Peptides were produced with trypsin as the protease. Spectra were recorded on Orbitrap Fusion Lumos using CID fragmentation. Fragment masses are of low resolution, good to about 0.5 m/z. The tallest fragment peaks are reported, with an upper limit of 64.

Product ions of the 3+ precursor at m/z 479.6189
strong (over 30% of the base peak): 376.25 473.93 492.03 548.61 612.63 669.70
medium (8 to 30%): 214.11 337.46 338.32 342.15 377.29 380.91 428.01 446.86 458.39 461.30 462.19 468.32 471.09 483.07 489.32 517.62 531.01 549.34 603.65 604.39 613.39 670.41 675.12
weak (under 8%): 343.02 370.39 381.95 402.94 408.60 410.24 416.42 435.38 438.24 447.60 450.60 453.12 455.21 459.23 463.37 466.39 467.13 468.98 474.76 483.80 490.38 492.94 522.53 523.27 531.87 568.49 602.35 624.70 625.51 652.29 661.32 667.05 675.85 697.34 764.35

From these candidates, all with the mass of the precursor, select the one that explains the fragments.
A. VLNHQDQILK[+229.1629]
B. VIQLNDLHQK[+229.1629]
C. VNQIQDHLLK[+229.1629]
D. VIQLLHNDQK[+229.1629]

Result: C, VNQIQDHLLK[+229.1629].

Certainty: 99%
Peak annotations: b2 214.11; b3 342.15; y1 376.25; y1 iso1 377.29; y5++ 428.01; b4-NH3 438.24; y9+++ 446.86; b4 455.21; precursor-H2O+++ 473.93; y2 489.32; y2 iso1 490.38; y6++ 492.03; y7++ 548.61; y3 602.35; y8++ 612.63; y9++ 669.70